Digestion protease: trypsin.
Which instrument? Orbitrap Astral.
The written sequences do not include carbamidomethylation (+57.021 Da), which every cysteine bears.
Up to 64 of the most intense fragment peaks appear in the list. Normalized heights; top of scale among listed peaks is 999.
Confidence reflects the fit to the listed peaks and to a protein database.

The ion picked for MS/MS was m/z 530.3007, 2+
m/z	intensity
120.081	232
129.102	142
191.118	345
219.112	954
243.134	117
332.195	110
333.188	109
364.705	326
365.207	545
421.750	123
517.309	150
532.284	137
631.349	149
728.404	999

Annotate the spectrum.
* 333.188 = y3
* 517.309 = y5
* 631.349 = y6
* 728.404 = y7
* 364.705 = y7++
* 219.112 = b2
* 332.195 = b3
* 191.118 = a2
* 120.081 = imm F

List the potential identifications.
1. AFLPNALSAR: 0.99

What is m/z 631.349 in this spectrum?
That's y6 at m/z 631.349, in other words the last 6 residues (NALSAR), charge 1+.

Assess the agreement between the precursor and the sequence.
The expected m/z is 530.3009, making the error -0.4 ppm.